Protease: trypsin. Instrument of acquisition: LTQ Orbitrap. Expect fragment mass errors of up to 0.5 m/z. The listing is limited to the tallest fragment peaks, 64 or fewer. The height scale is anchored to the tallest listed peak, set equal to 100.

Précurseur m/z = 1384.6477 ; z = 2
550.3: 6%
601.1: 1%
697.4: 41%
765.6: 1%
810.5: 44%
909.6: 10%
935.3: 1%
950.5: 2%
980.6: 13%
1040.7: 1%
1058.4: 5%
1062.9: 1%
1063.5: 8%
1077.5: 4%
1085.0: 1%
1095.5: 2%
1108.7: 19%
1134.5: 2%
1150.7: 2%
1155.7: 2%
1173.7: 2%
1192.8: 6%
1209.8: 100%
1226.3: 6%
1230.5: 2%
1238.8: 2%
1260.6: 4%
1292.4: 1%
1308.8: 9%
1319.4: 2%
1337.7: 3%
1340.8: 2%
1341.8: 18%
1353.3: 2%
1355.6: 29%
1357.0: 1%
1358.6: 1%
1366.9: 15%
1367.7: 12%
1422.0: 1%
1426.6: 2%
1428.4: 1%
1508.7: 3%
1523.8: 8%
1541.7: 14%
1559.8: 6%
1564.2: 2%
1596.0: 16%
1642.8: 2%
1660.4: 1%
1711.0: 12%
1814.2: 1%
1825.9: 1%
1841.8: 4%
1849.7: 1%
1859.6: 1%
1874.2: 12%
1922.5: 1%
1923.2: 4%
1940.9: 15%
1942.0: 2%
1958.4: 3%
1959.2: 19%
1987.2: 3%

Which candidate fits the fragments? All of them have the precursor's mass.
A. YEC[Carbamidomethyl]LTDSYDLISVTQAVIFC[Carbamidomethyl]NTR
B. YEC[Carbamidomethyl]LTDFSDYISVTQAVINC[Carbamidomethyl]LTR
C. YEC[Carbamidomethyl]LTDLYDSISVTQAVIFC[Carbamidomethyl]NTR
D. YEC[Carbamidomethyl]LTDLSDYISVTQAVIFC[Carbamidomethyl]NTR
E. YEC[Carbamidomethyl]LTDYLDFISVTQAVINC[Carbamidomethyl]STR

C = YEC[Carbamidomethyl]LTDLYDSISVTQAVIFC[Carbamidomethyl]NTR. Matching the b and y ions to the spectrum gives 17 for A, 2 for B, 21 for C, 17 for D and 6 for E.

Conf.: 99%
Marked peaks: 550.3 y4 | 697.4 y5 | 810.5 y6 | 909.6 y7 | 980.6 y8 | 1108.7 y9 | 1173.7 b9 | 1192.8 y10-17 | 1209.8 y10 | 1260.6 b10 | 1308.8 y11 | 1355.6 b11-18 | 1541.7 b13-18 | 1559.8 b13 | 1596.0 y14 | 1642.8 b14-18 | 1711.0 y15 | 1841.8 b16-18 | 1874.2 y16 | 1940.9 b17-18 | 1959.2 b17 | 1987.2 y17